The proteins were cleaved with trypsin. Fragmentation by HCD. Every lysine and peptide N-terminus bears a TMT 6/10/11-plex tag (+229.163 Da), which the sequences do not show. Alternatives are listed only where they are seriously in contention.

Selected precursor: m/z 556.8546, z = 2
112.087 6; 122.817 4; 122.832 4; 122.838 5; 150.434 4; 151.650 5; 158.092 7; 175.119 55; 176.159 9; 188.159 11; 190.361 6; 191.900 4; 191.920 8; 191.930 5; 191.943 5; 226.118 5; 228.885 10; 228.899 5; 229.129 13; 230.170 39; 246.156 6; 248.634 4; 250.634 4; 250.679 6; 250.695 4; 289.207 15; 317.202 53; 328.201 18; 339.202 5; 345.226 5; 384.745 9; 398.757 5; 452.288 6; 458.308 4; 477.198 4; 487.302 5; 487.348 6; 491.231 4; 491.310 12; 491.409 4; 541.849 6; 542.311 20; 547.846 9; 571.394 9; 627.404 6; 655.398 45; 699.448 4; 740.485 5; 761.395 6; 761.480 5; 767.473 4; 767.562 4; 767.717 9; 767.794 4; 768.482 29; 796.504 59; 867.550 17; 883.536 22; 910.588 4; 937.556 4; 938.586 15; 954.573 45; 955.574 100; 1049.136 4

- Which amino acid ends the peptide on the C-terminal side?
  R = arginine.

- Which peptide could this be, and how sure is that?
  SPQLIVAR, 0.99

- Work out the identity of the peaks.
  immonium R-NH3 112.087, y1-NH3 158.092, y1 175.119, internal PQ 226.118, y2-NH3 229.129, cleaved tag 230.170, y2 246.156, a1 289.207, b1 317.202, y3-NH3 328.201, internal PQL 339.202, y3 345.226, y7²⁺ 398.757, internal PQLI 452.288, y4 458.308, b3 542.311, precursor-H2O²⁺ 547.846, y5 571.394, a4 627.404, b4 655.398, y6 699.448, a5 740.485, b5 768.482, y7 796.504, b6 867.550, a7 910.588, b7 938.586

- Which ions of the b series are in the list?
  b1, b3, b4, b5, b6 and b7.